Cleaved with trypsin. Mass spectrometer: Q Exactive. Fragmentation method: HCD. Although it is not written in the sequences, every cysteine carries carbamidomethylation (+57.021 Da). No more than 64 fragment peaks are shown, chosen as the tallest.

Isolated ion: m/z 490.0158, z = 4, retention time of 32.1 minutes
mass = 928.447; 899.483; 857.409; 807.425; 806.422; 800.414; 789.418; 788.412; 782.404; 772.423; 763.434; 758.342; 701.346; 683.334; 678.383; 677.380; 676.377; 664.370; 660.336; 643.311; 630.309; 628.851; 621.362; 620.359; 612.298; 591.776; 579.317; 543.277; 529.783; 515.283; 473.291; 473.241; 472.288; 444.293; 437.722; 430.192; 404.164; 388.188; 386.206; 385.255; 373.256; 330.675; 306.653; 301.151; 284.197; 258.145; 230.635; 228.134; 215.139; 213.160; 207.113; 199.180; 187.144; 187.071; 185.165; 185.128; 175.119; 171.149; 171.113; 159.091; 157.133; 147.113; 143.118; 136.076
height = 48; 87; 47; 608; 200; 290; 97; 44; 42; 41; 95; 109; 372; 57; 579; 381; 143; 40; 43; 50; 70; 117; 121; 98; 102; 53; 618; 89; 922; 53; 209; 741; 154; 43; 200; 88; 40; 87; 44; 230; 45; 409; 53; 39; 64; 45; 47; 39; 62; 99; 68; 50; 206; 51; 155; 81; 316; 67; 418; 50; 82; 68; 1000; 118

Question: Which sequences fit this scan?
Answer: KGDEISAVVLAVDAERER
How sure: 99%

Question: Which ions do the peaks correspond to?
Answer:
- 143.118: internal AV-CO
- 157.133: internal LA-CO
- 171.113: internal AV
- 175.119: y1
- 185.128: internal LA
- 185.165: internal VL-CO
- 187.071: internal DA
- 213.160: internal VL
- 230.635: y3 2+
- 258.145: internal SAV
- 284.197: internal VLA
- 301.151: b3
- 306.653: b6-H2O 2+
- 330.675: y5 2+
- 388.188: y6 2+
- 430.192: b4
- 437.722: y7 2+
- 473.241: y8 2+
- 515.283: a5
- 529.783: y9 2+
- 543.277: b5
- 579.317: y10 2+
- 612.298: b6-H2O
- 628.851: y11 2+
- 630.309: b6
- 643.311: y5-NH3
- 660.336: y5
- 664.370: y12 2+
- 683.334: b7-H2O
- 701.346: b7
- 758.342: y6-NH3
- 772.423: a8
- 782.404: b8-H2O
- 800.414: b8
- 857.409: y7-NH3
- 899.483: b9
- 928.447: y8-NH3

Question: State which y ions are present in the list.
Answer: y1, y3, y5, y6, y7, y8, y9, y10, y11 and y12.

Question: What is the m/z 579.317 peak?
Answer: m/z 579.317 is due to y10 2+, that is, the last 10 residues (VLAVDAERER), charge 2+.